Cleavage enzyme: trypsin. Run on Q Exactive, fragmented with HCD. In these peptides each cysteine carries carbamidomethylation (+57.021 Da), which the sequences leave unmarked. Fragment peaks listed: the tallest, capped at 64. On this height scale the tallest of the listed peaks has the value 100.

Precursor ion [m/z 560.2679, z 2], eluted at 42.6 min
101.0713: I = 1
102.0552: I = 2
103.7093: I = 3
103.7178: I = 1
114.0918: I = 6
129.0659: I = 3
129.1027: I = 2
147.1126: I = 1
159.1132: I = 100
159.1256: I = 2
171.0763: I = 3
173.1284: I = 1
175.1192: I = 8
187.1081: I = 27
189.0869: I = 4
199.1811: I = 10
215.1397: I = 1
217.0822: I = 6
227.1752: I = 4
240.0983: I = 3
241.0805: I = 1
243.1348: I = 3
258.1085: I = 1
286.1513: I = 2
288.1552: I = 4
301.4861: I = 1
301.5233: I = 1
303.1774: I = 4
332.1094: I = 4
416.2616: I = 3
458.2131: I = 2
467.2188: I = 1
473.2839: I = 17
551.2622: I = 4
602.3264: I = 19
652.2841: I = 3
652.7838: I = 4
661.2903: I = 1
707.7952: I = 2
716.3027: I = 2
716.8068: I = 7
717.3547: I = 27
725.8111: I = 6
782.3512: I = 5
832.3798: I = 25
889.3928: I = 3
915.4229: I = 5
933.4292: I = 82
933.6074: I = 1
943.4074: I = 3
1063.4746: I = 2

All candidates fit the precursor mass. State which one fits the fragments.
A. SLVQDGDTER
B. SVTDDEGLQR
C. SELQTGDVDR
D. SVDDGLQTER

SVTDDEGLQR, candidate B. b and y ion matches: 1 for A, 11 for B, 2 for C and 4 for D.

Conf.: 99%
Explained peaks: 159.1132 (a2); 933.4292 (y8); 187.1081 (b2); 717.3547 (y6); 832.3798 (y7); 602.3264 (y5); 473.2839 (y4); 175.1192 (y1); 217.0822 (TD internal); 915.4229 (y8-H2O); 189.0869 (TD-CO internal); 332.1094 (TDD internal); 288.1552 (b3); 551.2622 (p-H2O^2); 303.1774 (y2); 416.2616 (y3); 286.1513 (y2-NH3); 102.0552 (immonium E); 458.2131 (y8-H2O^2); 101.0713 (immonium Q); 467.2188 (y8^2)